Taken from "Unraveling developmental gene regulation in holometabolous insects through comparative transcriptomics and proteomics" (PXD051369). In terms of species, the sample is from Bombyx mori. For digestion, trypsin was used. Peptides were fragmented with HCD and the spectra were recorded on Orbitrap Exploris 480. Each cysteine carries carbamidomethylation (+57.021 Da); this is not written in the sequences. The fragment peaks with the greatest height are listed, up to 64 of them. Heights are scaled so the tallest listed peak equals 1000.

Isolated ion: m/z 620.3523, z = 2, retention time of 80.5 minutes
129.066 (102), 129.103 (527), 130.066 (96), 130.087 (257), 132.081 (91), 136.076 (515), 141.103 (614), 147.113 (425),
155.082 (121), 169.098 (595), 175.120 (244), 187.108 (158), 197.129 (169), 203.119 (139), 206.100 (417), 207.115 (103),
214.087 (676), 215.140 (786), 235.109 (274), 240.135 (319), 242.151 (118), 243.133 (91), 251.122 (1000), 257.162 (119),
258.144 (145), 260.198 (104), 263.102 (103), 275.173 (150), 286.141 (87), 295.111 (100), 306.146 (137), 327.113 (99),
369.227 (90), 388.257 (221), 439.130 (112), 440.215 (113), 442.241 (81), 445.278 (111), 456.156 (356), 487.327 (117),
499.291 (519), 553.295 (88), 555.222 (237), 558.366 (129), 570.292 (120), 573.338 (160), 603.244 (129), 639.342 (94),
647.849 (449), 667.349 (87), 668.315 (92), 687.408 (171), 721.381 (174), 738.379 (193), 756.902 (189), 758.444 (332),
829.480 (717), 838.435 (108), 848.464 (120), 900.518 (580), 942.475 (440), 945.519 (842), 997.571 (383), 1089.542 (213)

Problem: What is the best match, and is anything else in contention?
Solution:
1) EIPAAAELNAIK - 99%

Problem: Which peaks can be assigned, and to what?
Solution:
a2: 215.140
y8: 829.480
y9: 900.518
y1-H2O: 129.103
y10 2+: 499.291
y1: 147.113
y10: 997.571
y7: 758.444
internal-PAA: 240.135
y1-NH3: 130.087
y6: 687.408
y5: 558.366
internal-PAAAE: 440.215
y4: 445.278
y2: 260.198
b2: 243.133
b6: 553.295

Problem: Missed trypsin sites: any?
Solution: There are none.